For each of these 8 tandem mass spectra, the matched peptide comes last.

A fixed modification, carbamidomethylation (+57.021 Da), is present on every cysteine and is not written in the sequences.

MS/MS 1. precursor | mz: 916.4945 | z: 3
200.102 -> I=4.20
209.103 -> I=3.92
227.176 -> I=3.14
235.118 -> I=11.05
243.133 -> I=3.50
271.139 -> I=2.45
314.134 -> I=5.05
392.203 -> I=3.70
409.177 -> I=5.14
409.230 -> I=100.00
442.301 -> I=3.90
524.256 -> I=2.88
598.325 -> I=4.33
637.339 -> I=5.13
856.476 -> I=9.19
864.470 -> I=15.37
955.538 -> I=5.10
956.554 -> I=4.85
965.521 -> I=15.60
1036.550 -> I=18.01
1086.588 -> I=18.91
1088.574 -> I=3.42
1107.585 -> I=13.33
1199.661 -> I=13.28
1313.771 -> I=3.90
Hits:
- KLISPESTVMLLEAQAATGGIIDPHR: 90%
Modifications: none; Calculated mass: 2746.4688 Da; Precursor mass error: -2.6 ppm; Protein: Desmoplakin (DSP, P15924); Protein positions: 2038-2063; Observed mass: 2746.462 Da; Stretches of unproven order: K1-S4, P5-T8, L12-Q15, G19-I21, P24-R26
Matched peaks:
200.102 -> I=4.20 (internal AQ)
209.103 -> I=3.92 (?)
227.176 -> I=3.14 (internal LI)
235.118 -> I=11.05 (internal PH)
243.133 -> I=3.50 (internal LE)
271.139 -> I=2.45 (internal AQA)
314.134 -> I=5.05 (internal SPE)
392.203 -> I=3.70 (y3-17)
409.177 -> I=5.14 (?)
409.230 -> I=100.00 (y3)
442.301 -> I=3.90 (b4)
524.256 -> I=2.88 (y4)
598.325 -> I=4.33 (?)
637.339 -> I=5.13 (y5)
856.476 -> I=9.19 (b8)
864.470 -> I=15.37 (y8)
955.538 -> I=5.10 (b9)
956.554 -> I=4.85 (?)
965.521 -> I=15.60 (y9)
1036.550 -> I=18.01 (y10)
1086.588 -> I=18.91 (b10)
1088.574 -> I=3.42 (?)
1107.585 -> I=13.33 (y11)
1199.661 -> I=13.28 (b11)
1313.771 -> I=3.90 (?)

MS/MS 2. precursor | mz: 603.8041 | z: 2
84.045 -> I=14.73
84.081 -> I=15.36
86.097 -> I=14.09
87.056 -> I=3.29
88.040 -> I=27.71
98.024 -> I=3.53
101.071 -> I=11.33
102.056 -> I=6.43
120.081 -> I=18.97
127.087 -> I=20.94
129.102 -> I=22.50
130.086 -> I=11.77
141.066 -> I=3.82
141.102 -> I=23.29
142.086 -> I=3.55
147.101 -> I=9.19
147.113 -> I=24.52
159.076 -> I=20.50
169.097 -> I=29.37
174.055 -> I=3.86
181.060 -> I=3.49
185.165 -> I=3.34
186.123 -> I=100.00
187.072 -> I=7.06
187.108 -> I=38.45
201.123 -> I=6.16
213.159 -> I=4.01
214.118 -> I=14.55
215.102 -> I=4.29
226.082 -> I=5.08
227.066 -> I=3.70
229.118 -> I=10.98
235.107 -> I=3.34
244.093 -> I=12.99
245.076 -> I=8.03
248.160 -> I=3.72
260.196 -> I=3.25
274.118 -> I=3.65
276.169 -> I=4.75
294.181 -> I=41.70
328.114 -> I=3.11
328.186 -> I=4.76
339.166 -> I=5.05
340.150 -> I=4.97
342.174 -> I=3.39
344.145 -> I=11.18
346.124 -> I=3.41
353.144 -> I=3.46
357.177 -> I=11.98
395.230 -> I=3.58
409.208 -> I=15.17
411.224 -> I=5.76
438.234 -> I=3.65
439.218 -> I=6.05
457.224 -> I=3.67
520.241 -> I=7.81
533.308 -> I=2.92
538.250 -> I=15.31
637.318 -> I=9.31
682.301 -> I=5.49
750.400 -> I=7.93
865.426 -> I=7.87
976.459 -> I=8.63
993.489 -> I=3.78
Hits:
- NVQDLVEDFK: 99%
Modifications: none; Calculated mass: 1205.5928 Da; Precursor mass error: +0.7 ppm; Protein: Keratin, type II cytoskeletal 79 (KRT79, Q5XKE5); Protein positions: 222-231; Observed mass: 1205.594 Da; Stretches of unproven order: N1-V2
Matched peaks:
84.045 -> I=14.73 (E-18 immonium)
84.081 -> I=15.36 (K-17 immonium)
86.097 -> I=14.09 (L/I immonium)
87.056 -> I=3.29 (a1)
88.040 -> I=27.71 (D immonium)
98.024 -> I=3.53 (?)
101.071 -> I=11.33 (Q immonium)
102.056 -> I=6.43 (E immonium)
120.081 -> I=18.97 (F immonium)
127.087 -> I=20.94 (?)
129.102 -> I=22.50 (y1-18)
130.086 -> I=11.77 (y1-17)
141.066 -> I=3.82 (?)
141.102 -> I=23.29 (?)
142.086 -> I=3.55 (?)
147.101 -> I=9.19 (?)
147.113 -> I=24.52 (y1)
159.076 -> I=20.50 (?)
169.097 -> I=29.37 (?)
174.055 -> I=3.86 (?)
181.060 -> I=3.49 (?)
185.165 -> I=3.34 (internal LV-28)
186.123 -> I=100.00 (a2)
187.072 -> I=7.06 (?)
187.108 -> I=38.45 (?)
201.123 -> I=6.16 (internal DL-28)
213.159 -> I=4.01 (internal LV)
214.118 -> I=14.55 (b2)
215.102 -> I=4.29 (?)
226.082 -> I=5.08 (?)
227.066 -> I=3.70 (internal ED-18)
229.118 -> I=10.98 (internal DL)
235.107 -> I=3.34 (?)
244.093 -> I=12.99 (internal QD)
245.076 -> I=8.03 (internal ED)
248.160 -> I=3.72 (?)
260.196 -> I=3.25 (?)
274.118 -> I=3.65 (?)
276.169 -> I=4.75 (y2-18)
294.181 -> I=41.70 (y2)
328.114 -> I=3.11 (?)
328.186 -> I=4.76 (internal DLV)
339.166 -> I=5.05 (?)
340.150 -> I=4.97 (?)
342.174 -> I=3.39 (b3)
344.145 -> I=11.18 (internal VED)
346.124 -> I=3.41 (?)
353.144 -> I=3.46 (?)
357.177 -> I=11.98 (internal QDL)
395.230 -> I=3.58 (?)
409.208 -> I=15.17 (y3)
411.224 -> I=5.76 (?)
438.234 -> I=3.65 (?)
439.218 -> I=6.05 (?)
457.224 -> I=3.67 (?)
520.241 -> I=7.81 (y4-18)
533.308 -> I=2.92 (?)
538.250 -> I=15.31 (y4)
637.318 -> I=9.31 (y5)
682.301 -> I=5.49 (?)
750.400 -> I=7.93 (y6)
865.426 -> I=7.87 (y7)
976.459 -> I=8.63 (y8-17)
993.489 -> I=3.78 (y8)

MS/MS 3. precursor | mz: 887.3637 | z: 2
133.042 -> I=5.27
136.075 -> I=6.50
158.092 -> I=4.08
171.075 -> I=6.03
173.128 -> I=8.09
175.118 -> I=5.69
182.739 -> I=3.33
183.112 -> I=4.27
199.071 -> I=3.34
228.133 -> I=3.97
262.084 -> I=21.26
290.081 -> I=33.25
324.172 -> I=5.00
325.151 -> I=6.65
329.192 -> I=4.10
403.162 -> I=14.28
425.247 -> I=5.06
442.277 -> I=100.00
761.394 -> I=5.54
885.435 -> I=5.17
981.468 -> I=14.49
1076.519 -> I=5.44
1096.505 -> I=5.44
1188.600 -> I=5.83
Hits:
- CELCDDGYFGDPLGR: 99%
Modifications: only the fixed ones; Calculated mass: 1772.7134 Da; Precursor mass error: -0.3 ppm; Protein: Laminin subunit gamma-1 (LAMC1, P11047); Protein positions: 804-818; Observed mass: 1772.713 Da; Stretches of unproven order: C1-E2, C4-D5, D6-Y8, F9-D11, P12-G14
Matched peaks:
133.042 -> I=5.27 (a1)
136.075 -> I=6.50 (Y immonium)
158.092 -> I=4.08 (y1-17)
171.075 -> I=6.03 (?)
173.128 -> I=8.09 (?)
175.118 -> I=5.69 (y1)
182.739 -> I=3.33 (?)
183.112 -> I=4.27 (?)
199.071 -> I=3.34 (?)
228.133 -> I=3.97 (?)
262.084 -> I=21.26 (a2)
290.081 -> I=33.25 (b2)
324.172 -> I=5.00 (?)
325.151 -> I=6.65 (?)
329.192 -> I=4.10 (?)
403.162 -> I=14.28 (b3)
425.247 -> I=5.06 (y4-17)
442.277 -> I=100.00 (y4)
761.394 -> I=5.54 (y7)
885.435 -> I=5.17 (?)
981.468 -> I=14.49 (?)
1076.519 -> I=5.44 (?)
1096.505 -> I=5.44 (y10)
1188.600 -> I=5.83 (?)

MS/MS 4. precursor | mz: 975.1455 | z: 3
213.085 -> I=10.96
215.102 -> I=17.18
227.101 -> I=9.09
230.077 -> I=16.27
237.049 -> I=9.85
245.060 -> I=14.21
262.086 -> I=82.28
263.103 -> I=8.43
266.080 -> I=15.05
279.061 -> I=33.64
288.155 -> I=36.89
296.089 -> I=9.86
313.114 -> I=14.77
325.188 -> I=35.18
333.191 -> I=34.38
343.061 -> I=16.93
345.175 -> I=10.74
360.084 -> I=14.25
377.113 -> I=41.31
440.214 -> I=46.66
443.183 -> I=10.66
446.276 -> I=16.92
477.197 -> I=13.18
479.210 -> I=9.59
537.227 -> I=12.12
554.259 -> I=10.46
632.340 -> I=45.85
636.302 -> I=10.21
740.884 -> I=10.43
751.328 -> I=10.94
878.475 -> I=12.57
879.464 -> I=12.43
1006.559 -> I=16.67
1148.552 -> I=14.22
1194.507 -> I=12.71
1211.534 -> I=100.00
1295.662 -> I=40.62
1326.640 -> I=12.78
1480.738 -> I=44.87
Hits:
- NM(+15.99)DPLNDNVTSLLNASSDKFVADLWK: 90%
Modifications: oxidation on M2; Calculated mass: 2922.4069 Da; Precursor mass error: +2.6 ppm; Protein: Myosin-11 (MYH11, P35749); Protein positions: 595-620; Observed mass: 2922.415 Da; Stretches of unproven order: N1-M2, P4-L13, N14-A15, S16-K19, F20-V21, A22-D23, W25-K26
Matched peaks:
213.085 -> I=10.96 (internal DP)
215.102 -> I=17.18 (?)
227.101 -> I=9.09 (?)
230.077 -> I=16.27 (internal ND)
237.049 -> I=9.85 (?)
245.060 -> I=14.21 (b2-17)
262.086 -> I=82.28 (b2)
263.103 -> I=8.43 (?)
266.080 -> I=15.05 (?)
279.061 -> I=33.64 (?)
288.155 -> I=36.89 (internal VTS)
296.089 -> I=9.86 (?)
313.114 -> I=14.77 (b3-64)
325.188 -> I=35.18 (internal PLN)
333.191 -> I=34.38 (y2)
343.061 -> I=16.93 (?)
345.175 -> I=10.74 (?)
360.084 -> I=14.25 (b3-17)
377.113 -> I=41.31 (b3)
440.214 -> I=46.66 (internal DPLN)
443.183 -> I=10.66 (?)
446.276 -> I=16.92 (y3)
477.197 -> I=13.18 (?)
479.210 -> I=9.59 (?)
537.227 -> I=12.12 (?)
554.259 -> I=10.46 (internal PLNDN)
632.340 -> I=45.85 (y5)
636.302 -> I=10.21 (?)
740.884 -> I=10.43 (?)
751.328 -> I=10.94 (?)
878.475 -> I=12.57 (y7)
879.464 -> I=12.43 (?)
1006.559 -> I=16.67 (?)
1148.552 -> I=14.22 (?)
1194.507 -> I=12.71 (?)
1211.534 -> I=100.00 (?)
1295.662 -> I=40.62 (y11)
1326.640 -> I=12.78 (?)
1480.738 -> I=44.87 (y13)

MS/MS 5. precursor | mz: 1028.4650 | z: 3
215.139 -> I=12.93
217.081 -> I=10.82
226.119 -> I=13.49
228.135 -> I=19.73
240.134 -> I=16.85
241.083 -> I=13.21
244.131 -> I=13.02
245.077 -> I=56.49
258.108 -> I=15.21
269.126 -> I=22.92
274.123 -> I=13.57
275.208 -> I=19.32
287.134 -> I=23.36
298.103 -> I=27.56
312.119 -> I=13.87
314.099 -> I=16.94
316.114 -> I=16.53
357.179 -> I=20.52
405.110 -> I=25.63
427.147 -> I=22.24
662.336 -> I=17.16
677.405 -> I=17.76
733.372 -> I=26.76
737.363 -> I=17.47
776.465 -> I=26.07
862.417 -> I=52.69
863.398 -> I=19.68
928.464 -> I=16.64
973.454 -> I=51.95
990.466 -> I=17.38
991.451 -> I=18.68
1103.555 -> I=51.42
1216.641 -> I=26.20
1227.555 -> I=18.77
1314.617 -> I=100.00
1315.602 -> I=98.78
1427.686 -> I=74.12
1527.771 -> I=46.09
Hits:
- EADECIESEDKTLAEM(+15.99)LLQEAEEEKK: 90%
Modifications: oxidation on M16; Calculated mass: 3082.3846 Da; Precursor mass error: -3.7 ppm; Protein: Olfactomedin-like protein 1 (OLFML1, Q6UWY5); Protein positions: 107-132; Observed mass: 3082.373 Da; Stretches of unproven order: E1-D3, E4-M16
Matched peaks:
215.139 -> I=12.93 (?)
217.081 -> I=10.82 (?)
226.119 -> I=13.49 (?)
228.135 -> I=19.73 (?)
240.134 -> I=16.85 (?)
241.083 -> I=13.21 (?)
244.131 -> I=13.02 (?)
245.077 -> I=56.49 (?)
258.108 -> I=15.21 (?)
269.126 -> I=22.92 (?)
274.123 -> I=13.57 (?)
275.208 -> I=19.32 (y2)
287.134 -> I=23.36 (?)
298.103 -> I=27.56 (b3-18)
312.119 -> I=13.87 (?)
314.099 -> I=16.94 (?)
316.114 -> I=16.53 (b3)
357.179 -> I=20.52 (?)
405.110 -> I=25.63 (internal DEC)
427.147 -> I=22.24 (b4-18)
662.336 -> I=17.16 (y5)
677.405 -> I=17.76 (?)
733.372 -> I=26.76 (y6)
737.363 -> I=17.47 (?)
776.465 -> I=26.07 (?)
862.417 -> I=52.69 (y7)
863.398 -> I=19.68 (?)
928.464 -> I=16.64 (?)
973.454 -> I=51.95 (y8-17)
990.466 -> I=17.38 (y8)
991.451 -> I=18.68 (?)
1103.555 -> I=51.42 (y9)
1216.641 -> I=26.20 (y10)
1227.555 -> I=18.77 (?)
1314.617 -> I=100.00 (?)
1315.602 -> I=98.78 (?)
1427.686 -> I=74.12 (?)
1527.771 -> I=46.09 (?)

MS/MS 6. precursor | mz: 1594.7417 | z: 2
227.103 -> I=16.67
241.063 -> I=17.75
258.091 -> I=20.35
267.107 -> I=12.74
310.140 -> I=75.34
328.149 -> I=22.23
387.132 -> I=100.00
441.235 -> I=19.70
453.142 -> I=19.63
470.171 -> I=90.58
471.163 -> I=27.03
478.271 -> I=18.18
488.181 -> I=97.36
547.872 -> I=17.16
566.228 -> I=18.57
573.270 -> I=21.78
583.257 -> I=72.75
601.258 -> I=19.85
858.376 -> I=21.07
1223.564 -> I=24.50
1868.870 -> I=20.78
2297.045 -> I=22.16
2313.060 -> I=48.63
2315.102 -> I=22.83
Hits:
- CPETLFQPSFIGMESAGIHETTYNSIMK: 90%
Modifications: only the fixed ones; Calculated mass: 3187.4664 Da; Precursor mass error: +0.8 ppm; Observed mass: 3187.469 Da; Stretches of unproven order: C1-P2, F6-Q7, P8-I11, G12-I18, H19-N24, S25-K28
Matched peaks:
227.103 -> I=16.67 (internal PE)
241.063 -> I=17.75 (?)
258.091 -> I=20.35 (b2)
267.107 -> I=12.74 (internal HE)
310.140 -> I=75.34 (internal PET-18)
328.149 -> I=22.23 (internal PET)
387.132 -> I=100.00 (b3)
441.235 -> I=19.70 (internal PETL)
453.142 -> I=19.63 (?)
470.171 -> I=90.58 (b4-18)
471.163 -> I=27.03 (?)
478.271 -> I=18.18 (y4)
488.181 -> I=97.36 (b4)
547.872 -> I=17.16 (?)
566.228 -> I=18.57 (?)
573.270 -> I=21.78 (a5)
583.257 -> I=72.75 (b5-18)
601.258 -> I=19.85 (b5)
858.376 -> I=21.07 (b7-18)
1223.564 -> I=24.50 (y10)
1868.870 -> I=20.78 (y17)
2297.045 -> I=22.16 (?)
2313.060 -> I=48.63 (y21)
2315.102 -> I=22.83 (?)

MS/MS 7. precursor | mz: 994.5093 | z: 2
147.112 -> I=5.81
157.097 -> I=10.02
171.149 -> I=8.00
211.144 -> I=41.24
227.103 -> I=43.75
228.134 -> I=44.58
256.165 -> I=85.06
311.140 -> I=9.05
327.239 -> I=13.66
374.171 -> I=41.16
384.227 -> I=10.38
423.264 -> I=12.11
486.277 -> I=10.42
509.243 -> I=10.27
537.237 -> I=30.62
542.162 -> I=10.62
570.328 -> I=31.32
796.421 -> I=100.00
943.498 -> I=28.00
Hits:
- VGVVQFSNDVFPEFYLK: 90%
Modifications: none; Calculated mass: 1987.0091 Da; Precursor mass error: -2.5 ppm; Protein: Collagen alpha-3(VI) chain (COL6A3, P12111); Protein positions: 1475-1491; Observed mass: 1987.004 Da; Stretches of unproven order: V1-G2, V4-V10, P12-E13, Y15-L16
Matched peaks:
147.112 -> I=5.81 (y1)
157.097 -> I=10.02 (b2)
171.149 -> I=8.00 (?)
211.144 -> I=41.24 (?)
227.103 -> I=43.75 (internal PE)
228.134 -> I=44.58 (internal VQ)
256.165 -> I=85.06 (b3)
311.140 -> I=9.05 (internal FY)
327.239 -> I=13.66 (?)
374.171 -> I=41.16 (internal FPE)
384.227 -> I=10.38 (?)
423.264 -> I=12.11 (y3)
486.277 -> I=10.42 (?)
509.243 -> I=10.27 (?)
537.237 -> I=30.62 (internal PEFY)
542.162 -> I=10.62 (?)
570.328 -> I=31.32 (y4)
796.421 -> I=100.00 (y6)
943.498 -> I=28.00 (y7)

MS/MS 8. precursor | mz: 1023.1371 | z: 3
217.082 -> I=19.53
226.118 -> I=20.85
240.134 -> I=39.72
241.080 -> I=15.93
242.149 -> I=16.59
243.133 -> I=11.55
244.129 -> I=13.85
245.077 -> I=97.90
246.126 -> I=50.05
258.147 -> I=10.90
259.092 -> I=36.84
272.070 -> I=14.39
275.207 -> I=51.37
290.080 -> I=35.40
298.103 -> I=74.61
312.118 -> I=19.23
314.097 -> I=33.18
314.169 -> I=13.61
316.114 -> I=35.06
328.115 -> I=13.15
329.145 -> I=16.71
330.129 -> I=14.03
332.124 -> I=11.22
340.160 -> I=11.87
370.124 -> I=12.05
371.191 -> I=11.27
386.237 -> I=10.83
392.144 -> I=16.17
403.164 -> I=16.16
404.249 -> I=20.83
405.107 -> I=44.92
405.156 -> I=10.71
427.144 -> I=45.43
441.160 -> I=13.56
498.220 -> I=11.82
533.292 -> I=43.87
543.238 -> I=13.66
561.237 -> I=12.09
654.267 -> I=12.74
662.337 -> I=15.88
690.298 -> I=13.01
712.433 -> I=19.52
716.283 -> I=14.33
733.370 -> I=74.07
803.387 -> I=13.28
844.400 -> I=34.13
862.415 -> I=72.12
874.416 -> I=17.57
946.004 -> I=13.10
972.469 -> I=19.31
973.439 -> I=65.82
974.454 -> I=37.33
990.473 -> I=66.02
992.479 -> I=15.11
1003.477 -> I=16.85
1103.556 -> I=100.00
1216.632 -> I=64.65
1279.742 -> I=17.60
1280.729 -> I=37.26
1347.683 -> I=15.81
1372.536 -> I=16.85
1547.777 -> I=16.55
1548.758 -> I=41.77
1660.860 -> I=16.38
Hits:
- EADECIESEDKTLAEMLLQEAEEEKK: 99%
Modifications: only the fixed ones; Calculated mass: 3066.3897 Da; Precursor mass error: -0.1 ppm; Protein: Olfactomedin-like protein 1 (OLFML1, Q6UWY5); Protein positions: 107-132; Observed mass: 3066.389 Da; Stretches of unproven order: E1-D3, E4-T12, A14-E15
Matched peaks:
217.082 -> I=19.53 (internal ES)
226.118 -> I=20.85 (?)
240.134 -> I=39.72 (?)
241.080 -> I=15.93 (internal EE-18)
242.149 -> I=16.59 (internal LQ)
243.133 -> I=11.55 (internal IE)
244.129 -> I=13.85 (internal DK)
245.077 -> I=97.90 (internal DE)
246.126 -> I=50.05 (?)
258.147 -> I=10.90 (y4-18^2)
259.092 -> I=36.84 (internal EE)
272.070 -> I=14.39 (internal EC-18)
275.207 -> I=51.37 (y2)
290.080 -> I=35.40 (internal EC)
298.103 -> I=74.61 (b3-18)
312.118 -> I=19.23 (internal EAE-18)
314.097 -> I=33.18 (?)
314.169 -> I=13.61 (internal LAE)
316.114 -> I=35.06 (b3)
328.115 -> I=13.15 (?)
329.145 -> I=16.71 (internal QEA)
330.129 -> I=14.03 (internal EAE)
332.124 -> I=11.22 (?)
340.160 -> I=11.87 (?)
370.124 -> I=12.05 (?)
371.191 -> I=11.27 (internal LQE)
386.237 -> I=10.83 (y3-18)
392.144 -> I=16.17 (?)
403.164 -> I=16.16 (internal ECI)
404.249 -> I=20.83 (y3)
405.107 -> I=44.92 (internal DEC)
405.156 -> I=10.71 (?)
427.144 -> I=45.43 (b4-18)
441.160 -> I=13.56 (?)
498.220 -> I=11.82 (?)
533.292 -> I=43.87 (y4)
543.238 -> I=13.66 (?)
561.237 -> I=12.09 (?)
654.267 -> I=12.74 (?)
662.337 -> I=15.88 (y5)
690.298 -> I=13.01 (?)
712.433 -> I=19.52 (?)
716.283 -> I=14.33 (?)
733.370 -> I=74.07 (y6)
803.387 -> I=13.28 (?)
844.400 -> I=34.13 (y7-18)
862.415 -> I=72.12 (y7)
874.416 -> I=17.57 (?)
946.004 -> I=13.10 (?)
972.469 -> I=19.31 (y8-18)
973.439 -> I=65.82 (y8-17)
974.454 -> I=37.33 (?)
990.473 -> I=66.02 (y8)
992.479 -> I=15.11 (?)
1003.477 -> I=16.85 (?)
1103.556 -> I=100.00 (y9)
1216.632 -> I=64.65 (y10)
1279.742 -> I=17.60 (?)
1280.729 -> I=37.26 (?)
1347.683 -> I=15.81 (y11)
1372.536 -> I=16.85 (?)
1547.777 -> I=16.55 (y13)
1548.758 -> I=41.77 (?)
1660.860 -> I=16.38 (y14)

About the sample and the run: Taxonomy: Homo sapiens. Digestion protease: trypsin. The instrument was LTQ Orbitrap Velos.